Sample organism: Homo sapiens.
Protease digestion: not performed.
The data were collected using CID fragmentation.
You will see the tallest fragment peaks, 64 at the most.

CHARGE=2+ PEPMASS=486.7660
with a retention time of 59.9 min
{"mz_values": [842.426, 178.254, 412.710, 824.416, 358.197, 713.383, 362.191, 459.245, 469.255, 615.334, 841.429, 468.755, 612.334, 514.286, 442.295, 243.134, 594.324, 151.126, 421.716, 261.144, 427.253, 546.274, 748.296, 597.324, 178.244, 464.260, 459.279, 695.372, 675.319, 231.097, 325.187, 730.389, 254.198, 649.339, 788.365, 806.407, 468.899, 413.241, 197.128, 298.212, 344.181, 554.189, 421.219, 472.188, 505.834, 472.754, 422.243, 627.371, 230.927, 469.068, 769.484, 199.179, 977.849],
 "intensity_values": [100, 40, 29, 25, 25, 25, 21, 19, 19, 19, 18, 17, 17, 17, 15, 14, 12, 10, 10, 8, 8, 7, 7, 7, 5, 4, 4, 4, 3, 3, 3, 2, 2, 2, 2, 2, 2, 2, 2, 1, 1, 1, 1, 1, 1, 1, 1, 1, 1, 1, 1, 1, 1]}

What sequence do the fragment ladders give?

From precursor m/z 486.7660 and charge 2+, the neutral mass comes to 971.517 Da.

y ions, from the C-terminus, starting at water plus a proton (19.018):
y2 261.144: +242.126 = a gap that may be E + L/I, or K + N (this step gives no order)
y3 358.197: +97.053 = P
y4 459.245: +101.048 = T
y5 546.274: +87.029 = S
y6 675.319: +129.045 = E
The whole peptide (MH+) lies 297.21 above the last y ion, matching residues not identified by this step

b ions: N-terminus first, starting mass one proton (1.007):
b(n) 298.212: +297.205 = residues not identified by this step
b(n) 427.253: +129.041 = E
b(n) 514.286: +87.033 = S
b(n) 615.334: +101.048 = T
b(n) 841.429: +226.095 = a gap that may be E + P (this step gives no order)
Whole peptide (MH+, less water) minus the last b ion: 113.09 = L/I

Across the two ladders, b 841.429 to the complement of y 261.144: 129.04 = E

Reading, N- to C-terminus: [297.205]ESTPEL (unresolved stretches are given as masses). Mass does not tell L from I, so L stands for either.

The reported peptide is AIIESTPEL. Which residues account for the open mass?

Gap 297.205 -> AII (297.205)
The peptide's calculated mass is 971.518 Da.

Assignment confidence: 99%
Ion assignments: 261.144 [y2] | 358.197 [y3] | 459.245 [y4] | 546.274 [y5] | 675.319 [y6] | 298.212 [b3] | 427.253 [b4] | 514.286 [b5] | 615.334 [b6] | 841.429 [b8] | 243.134 [y2-H2O] | 597.324 [b6-H2O]
Another precursor seems to contribute: NPISTVTEL, charge 2, m/z 487.26; its peaks: 325.187 [b3] | 362.191 [y3] | 612.334 [b6] | 649.339 [y6] | 713.383 [b7] | 842.426 [b8]